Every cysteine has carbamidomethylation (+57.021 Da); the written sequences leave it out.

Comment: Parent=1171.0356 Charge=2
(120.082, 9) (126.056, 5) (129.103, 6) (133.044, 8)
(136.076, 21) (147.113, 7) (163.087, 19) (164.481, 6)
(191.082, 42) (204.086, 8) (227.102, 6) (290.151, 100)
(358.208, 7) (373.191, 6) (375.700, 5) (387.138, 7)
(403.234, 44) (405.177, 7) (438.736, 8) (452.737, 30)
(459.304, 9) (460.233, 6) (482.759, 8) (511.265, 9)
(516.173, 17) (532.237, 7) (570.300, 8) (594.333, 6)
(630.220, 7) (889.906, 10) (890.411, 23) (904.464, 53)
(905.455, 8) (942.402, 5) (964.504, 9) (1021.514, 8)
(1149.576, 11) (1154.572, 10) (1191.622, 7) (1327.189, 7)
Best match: [+43.0058]-FVLCPECENPETDLHVNPK 0.40
Precursor neutral mass: 2340.057 Da
Interpreted peaks: 120.082: Imm-F; 129.103: y1-H2O; 133.044: Imm-C(cam); 147.113: y1; 163.087: a1; 191.082: b1; 227.102: internal PE; 290.151: b2; 358.208: y3; 373.191: internal VLC; 403.234: b3; 516.173: internal PECE; 594.333: y5; 630.220: internal PECEN; 889.906: y15++

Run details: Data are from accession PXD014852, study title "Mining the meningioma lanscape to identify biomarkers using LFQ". The sample material stems from Homo sapiens. Recorded for this sample: material: brain tumor tissue; clinical group: meningioma. The digestion used trypsin. For these measurements the instrument was Q Exactive and fragmentation was done by HCD.